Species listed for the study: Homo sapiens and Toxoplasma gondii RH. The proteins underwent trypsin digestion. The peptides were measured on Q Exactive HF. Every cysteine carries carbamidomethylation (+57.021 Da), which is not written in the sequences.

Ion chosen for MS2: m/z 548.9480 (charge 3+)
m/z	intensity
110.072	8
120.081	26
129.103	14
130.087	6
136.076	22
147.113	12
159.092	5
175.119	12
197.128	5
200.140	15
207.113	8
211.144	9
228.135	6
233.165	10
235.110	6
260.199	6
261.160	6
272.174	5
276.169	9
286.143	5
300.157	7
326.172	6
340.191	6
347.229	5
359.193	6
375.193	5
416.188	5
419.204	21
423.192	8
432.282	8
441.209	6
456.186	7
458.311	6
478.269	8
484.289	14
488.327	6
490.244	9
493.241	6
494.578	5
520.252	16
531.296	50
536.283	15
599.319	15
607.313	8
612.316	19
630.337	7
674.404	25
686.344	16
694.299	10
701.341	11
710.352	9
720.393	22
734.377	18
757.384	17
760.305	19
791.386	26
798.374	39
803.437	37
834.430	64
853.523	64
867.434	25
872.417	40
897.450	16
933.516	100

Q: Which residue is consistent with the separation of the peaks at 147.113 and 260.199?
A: Measured gap 113.086 versus residue mass 113.084: a match to leucine or isoleucine (L/I).

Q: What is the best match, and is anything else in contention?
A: NILGEVFDASN(+0.98)SHLK, 0.99

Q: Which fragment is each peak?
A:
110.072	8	imm. H
120.081	26	imm. F
129.103	14	y1-H2O
130.087	6	y1-NH3
136.076	22	?
147.113	12	y1
159.092	5	?
175.119	12	?
197.128	5	?
200.140	15	a2
207.113	8	?
211.144	9	?
228.135	6	b2
233.165	10	?
235.110	6	?
260.199	6	y2
261.160	6	?
272.174	5	?
276.169	9	?
286.143	5	?
300.157	7	y5²⁺
326.172	6	?
340.191	6	?
347.229	5	?
359.193	6	?
375.193	5	?
416.188	5	?
419.204	21	?
423.192	8	?
432.282	8	?
441.209	6	?
456.186	7	?
458.311	6	?
478.269	8	?
484.289	14	y4
488.327	6	?
490.244	9	?
493.241	6	?
494.578	5	?
520.252	16	?
531.296	50	?
536.283	15	?
599.319	15	y5
607.313	8	?
612.316	19	?
630.337	7	?
674.404	25	?
686.344	16	y6
694.299	10	?
701.341	11	?
710.352	9	?
720.393	22	?
734.377	18	?
757.384	17	y7
760.305	19	?
791.386	26	?
798.374	39	?
803.437	37	?
834.430	64	?
853.523	64	?
867.434	25	?
872.417	40	y8
897.450	16	?
933.516	100	?

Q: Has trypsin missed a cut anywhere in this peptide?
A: It has none.

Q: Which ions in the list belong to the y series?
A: y1, y2, y4, y5, y6, y7 and y8.